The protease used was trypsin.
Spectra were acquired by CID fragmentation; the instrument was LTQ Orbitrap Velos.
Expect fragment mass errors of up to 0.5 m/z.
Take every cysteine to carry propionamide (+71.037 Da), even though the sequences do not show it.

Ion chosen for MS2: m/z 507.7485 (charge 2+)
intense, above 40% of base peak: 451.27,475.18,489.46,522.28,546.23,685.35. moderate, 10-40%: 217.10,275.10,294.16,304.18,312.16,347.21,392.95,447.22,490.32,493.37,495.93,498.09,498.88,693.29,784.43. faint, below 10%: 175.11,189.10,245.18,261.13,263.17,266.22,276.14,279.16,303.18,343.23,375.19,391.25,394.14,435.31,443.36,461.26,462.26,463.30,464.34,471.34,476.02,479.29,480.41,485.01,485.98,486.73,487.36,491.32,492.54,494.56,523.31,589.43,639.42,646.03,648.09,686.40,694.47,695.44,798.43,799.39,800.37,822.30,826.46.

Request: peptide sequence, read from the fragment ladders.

The neutral mass calculated from the precursor m/z 507.7485 and charge 2+ is 1013.482 Da.

Stepping through the y ions from the C-terminus, beginning from water plus a proton (19.018):
y1 175.11: +156.09 = R
y2 304.18: +129.07 = E
y3 451.27: +147.09 = F
y4 522.28: +71.01 = A
y5 685.35: +163.07 = Y
y6 784.43: +99.08 = V
Difference between MH+ and the last y ion: 230.06 = a gap that could be D + D, or E + T, or M + V

These singly charged ions give only part of the sequence: (230.06 Da)VYAFER.

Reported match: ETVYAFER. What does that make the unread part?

230.06 Da is ET, whose residues add up to 230.090.
Its calculated mass is 1013.482 Da, and the precursor gives 1013.482.

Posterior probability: 99%
Identified fragments: 175.11 [y1]; 304.18 [y2]; 451.27 [y3]; 522.28 [y4]; 685.35 [y5]; 343.23 [y5(2+)]; 784.43 [y6]; 392.95 [y6(2+)]; 493.37 [b4]; 312.16 [b3-H2O]; 475.18 [b4-H2O]; 546.23 [b5-H2O]; 693.29 [b6-H2O]; 822.30 [b7-H2O]; 498.88 [precursor-H2O(2+)]; 476.02 [b4-H2O 13C]; 494.56 [b4 13C]; 523.31 [y4 13C]; 686.40 [y5 13C]; 694.47 [b6-H2O 13C]